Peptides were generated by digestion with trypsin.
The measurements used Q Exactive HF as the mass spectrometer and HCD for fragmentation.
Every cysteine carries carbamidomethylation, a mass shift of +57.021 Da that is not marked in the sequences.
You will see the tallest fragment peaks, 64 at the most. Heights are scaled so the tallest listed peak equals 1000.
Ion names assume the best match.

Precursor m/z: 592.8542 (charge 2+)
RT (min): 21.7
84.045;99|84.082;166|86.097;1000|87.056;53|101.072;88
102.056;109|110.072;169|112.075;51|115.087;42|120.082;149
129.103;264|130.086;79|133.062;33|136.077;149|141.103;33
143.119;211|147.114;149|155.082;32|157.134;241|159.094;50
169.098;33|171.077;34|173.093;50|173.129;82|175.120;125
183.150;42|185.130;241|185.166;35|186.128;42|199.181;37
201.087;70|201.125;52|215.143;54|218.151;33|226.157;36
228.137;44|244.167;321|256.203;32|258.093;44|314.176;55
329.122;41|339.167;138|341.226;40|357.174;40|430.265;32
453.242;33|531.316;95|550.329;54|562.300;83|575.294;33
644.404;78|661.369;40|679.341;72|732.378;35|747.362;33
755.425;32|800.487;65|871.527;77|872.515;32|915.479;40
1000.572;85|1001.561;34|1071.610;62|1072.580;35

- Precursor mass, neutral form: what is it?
  Take the m/z, subtract 1.00728, multiply what remains by 2, and you get 1183.694 Da.

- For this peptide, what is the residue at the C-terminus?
  Lysine, K.

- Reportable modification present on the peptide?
  Yes, the peptide carries formylation on K5.

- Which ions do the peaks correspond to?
  86.10 → L/I immonium
244.17 → y2
129.10 → y1-18
185.13 → b2
157.13 → a2
84.08 → K-17 immonium
147.11 → y1
102.06 → E immonium
84.05 → E-18 immonium
531.32 → y5
1000.57 → y9
130.09 → y1-17
644.40 → y6
871.53 → y8
201.09 → int. AE
800.49 → y7
1071.61 → y10
314.18 → b3
173.09 → int. AE-28
228.14 → int. AK[+27.9949]
226.16 → y2-18
430.27 → y4
755.43 → b7

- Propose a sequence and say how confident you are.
  IAEAK[+27.9949]LTSVPK (90%)

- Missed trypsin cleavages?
  Count: 0.

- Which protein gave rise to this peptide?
  Asporin (ASPN, Q9BXN1), residues 227 to 237.